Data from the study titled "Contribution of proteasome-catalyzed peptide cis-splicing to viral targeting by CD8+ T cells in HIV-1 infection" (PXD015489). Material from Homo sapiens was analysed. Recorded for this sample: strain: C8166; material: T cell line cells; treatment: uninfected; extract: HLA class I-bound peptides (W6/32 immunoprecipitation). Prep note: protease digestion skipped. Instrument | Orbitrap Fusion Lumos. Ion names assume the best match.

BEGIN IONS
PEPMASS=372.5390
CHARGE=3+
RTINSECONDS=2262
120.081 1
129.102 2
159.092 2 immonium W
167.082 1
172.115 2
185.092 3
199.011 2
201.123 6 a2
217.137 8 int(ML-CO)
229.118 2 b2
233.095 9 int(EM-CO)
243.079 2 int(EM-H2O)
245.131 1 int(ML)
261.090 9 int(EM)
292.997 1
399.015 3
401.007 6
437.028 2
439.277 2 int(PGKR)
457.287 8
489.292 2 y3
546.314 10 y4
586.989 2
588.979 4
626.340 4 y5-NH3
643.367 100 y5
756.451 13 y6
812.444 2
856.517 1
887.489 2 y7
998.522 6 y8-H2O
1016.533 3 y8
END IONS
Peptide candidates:
  VEMLPGKRW [0.99]
Formula: C51H82N14O12S
Precursor mass error: -0.5 ppm
Matched intensity: 81%
Observed mass: 1114.595 Da